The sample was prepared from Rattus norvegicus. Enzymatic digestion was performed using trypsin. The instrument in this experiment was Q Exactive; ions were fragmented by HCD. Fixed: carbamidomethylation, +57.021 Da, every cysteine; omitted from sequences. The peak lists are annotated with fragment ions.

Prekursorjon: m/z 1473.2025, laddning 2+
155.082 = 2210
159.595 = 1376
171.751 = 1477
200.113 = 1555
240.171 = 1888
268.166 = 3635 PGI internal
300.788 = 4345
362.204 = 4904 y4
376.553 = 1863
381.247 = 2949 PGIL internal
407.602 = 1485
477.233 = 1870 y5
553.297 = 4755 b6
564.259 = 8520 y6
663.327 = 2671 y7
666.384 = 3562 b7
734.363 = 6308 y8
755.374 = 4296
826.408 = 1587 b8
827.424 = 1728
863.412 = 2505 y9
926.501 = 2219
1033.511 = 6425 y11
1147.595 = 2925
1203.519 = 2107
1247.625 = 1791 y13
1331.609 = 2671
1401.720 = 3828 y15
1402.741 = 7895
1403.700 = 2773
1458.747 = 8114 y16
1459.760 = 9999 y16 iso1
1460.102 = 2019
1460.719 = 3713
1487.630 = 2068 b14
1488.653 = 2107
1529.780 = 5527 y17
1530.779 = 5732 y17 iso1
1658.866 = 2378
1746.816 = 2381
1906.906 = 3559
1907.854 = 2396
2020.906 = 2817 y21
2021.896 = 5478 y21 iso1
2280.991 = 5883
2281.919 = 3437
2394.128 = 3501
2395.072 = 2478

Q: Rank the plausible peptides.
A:
  VGEPGILCVDCSEAGPGTLGLEAVSDSGAK 0.99